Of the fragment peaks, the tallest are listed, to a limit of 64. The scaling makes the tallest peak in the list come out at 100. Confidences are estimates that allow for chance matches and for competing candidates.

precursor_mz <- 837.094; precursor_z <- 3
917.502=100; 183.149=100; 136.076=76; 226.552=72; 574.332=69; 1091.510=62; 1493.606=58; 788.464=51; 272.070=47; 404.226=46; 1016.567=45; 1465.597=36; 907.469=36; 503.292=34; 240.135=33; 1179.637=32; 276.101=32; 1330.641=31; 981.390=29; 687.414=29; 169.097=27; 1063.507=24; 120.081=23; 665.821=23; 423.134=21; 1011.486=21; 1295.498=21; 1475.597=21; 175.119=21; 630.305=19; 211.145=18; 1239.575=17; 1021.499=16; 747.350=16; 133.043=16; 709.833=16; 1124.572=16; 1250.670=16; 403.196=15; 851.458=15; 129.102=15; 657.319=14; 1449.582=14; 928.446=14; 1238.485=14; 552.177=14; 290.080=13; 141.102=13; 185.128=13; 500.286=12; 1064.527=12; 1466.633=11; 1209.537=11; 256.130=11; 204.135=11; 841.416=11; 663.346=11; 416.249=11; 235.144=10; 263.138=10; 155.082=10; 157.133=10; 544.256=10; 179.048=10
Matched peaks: 175.119 (y1 +R), 404.226 (y4 +GAT), 503.292 (y5 +V), 574.332 (y6 +A), 687.414 (y7 +I), 788.464 (y8 +T), 917.502 (y9 +E), 1016.567 (y10 +V), 1179.637 (y11 +Y), 1250.670 (y12 +A), 841.416 (b8), 928.446 (b9 +S), 1091.510 (b10 +Y), 630.305 (b12++ +PA), 1330.641 (b13 +A), 665.821 (b13++), 747.350 (b14++ +Y), 141.102 (int. PA-CO), 157.133 (int. IA-CO), 169.097 (int. PA), 185.128 (int. IA), 235.144 (int. YV-CO), 240.135 (int. PAA), 263.138 (int. YV), 403.196 (int. YPAA), 136.076 (immonium Y)
Interpretation: GNESRPSLSYPAAYVETIAVGATR [high]
PTMs: none; Molecular formula: C109H173N31O37; Matched intensity: 49%; Cleavages seen: 13 of 23; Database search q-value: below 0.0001; Protein match: Subtilisin-like serine protease (Ferpe_1165, H9UCM0); Taxon: Fervidobacterium pennivorans; Neutral mass: 2508.260 Da; Specificity: one end was not made by the enzyme; Residues the ladder does not order: G1-L8, P11-A12, G21-T23

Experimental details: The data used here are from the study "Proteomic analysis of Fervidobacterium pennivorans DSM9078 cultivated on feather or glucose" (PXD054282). organism=Fervidobacterium pennivorans DSM 9078. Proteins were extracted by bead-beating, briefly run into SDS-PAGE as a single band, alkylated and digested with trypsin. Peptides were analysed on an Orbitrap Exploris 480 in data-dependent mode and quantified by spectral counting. Recorded for this sample: strain: DSM 9078; genome: CP003260. The proteins were cleaved with trypsin. For these measurements the instrument was Orbitrap Exploris 480.